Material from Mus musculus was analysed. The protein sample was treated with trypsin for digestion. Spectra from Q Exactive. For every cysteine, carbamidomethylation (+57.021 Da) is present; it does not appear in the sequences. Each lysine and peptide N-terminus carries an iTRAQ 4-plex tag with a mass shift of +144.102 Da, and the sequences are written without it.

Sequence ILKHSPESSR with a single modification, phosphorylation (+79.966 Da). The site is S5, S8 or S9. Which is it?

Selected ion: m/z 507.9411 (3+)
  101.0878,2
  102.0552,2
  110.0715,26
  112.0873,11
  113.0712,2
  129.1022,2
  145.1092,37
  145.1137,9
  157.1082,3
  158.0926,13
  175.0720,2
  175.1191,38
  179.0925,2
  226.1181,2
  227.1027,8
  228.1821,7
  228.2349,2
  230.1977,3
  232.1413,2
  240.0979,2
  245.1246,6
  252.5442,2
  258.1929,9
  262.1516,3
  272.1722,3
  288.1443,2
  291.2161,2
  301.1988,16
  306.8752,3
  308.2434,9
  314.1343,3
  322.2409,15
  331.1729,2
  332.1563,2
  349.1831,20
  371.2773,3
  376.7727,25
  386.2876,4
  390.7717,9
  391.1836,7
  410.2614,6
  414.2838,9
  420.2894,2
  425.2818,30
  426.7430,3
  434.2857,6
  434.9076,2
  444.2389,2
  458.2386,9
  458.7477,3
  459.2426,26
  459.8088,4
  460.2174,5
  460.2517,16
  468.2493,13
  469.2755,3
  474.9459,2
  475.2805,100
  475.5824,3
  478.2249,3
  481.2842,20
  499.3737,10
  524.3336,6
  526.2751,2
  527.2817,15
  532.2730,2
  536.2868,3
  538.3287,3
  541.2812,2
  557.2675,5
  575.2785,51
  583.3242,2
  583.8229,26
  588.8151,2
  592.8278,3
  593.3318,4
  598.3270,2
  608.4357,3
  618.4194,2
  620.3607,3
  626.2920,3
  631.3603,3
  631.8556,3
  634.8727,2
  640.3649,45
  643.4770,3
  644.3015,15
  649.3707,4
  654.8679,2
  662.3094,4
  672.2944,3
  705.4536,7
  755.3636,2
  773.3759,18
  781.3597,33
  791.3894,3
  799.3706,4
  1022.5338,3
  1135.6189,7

So it is S5: ILKHS[+79.9663]PESSR. For y(3) at 349.1831, y(4) at 478.2249 and y(5) at 575.2785, S5 gives a match and placement on S8 gives none. Supporting ion data: y(3) at 349.1831, y(4) at 478.2249 and y(5) at 575.2785. Fit: S5, not S9.

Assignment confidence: firm
Peak identities: {"102.0552": "immonium E", "110.0715": "immonium H", "112.0873": "immonium R-NH3", "145.1092": "tag ion", "157.1082": "y(1)-H2O", "158.0926": "y(1)-NH3", "175.0720": "internal-SS", "175.1191": "y(1)", "227.1027": "internal-PE", "230.1977": "a(1)", "245.1246": "y(2)-NH3", "258.1929": "b(1)", "262.1516": "y(2)", "288.1443": "y(5)++", "314.1343": "internal-PES", "322.2409": "b(3)++", "331.1729": "y(3)-H2O", "332.1563": "y(3)-NH3", "349.1831": "y(3)", "371.2773": "b(2)", "386.2876": "internal-LK", "390.7717": "b(4)++", "391.1836": "y(7)-H3PO4++", "410.2614": "internal-KH", "425.2818": "b(5)-H3PO4++", "460.2174": "y(4)-H2O", "475.2805": "precursor-H3PO4+++", "478.2249": "y(4)", "527.2817": "y(8)-H3PO4++", "538.3287": "b(7)-H3PO4++", "557.2675": "y(5)-H2O", "575.2785": "y(5)", "583.8229": "y(9)-H3PO4++", "643.4770": "b(3)", "644.3015": "y(6)-H3PO4", "781.3597": "y(7)-H3PO4"}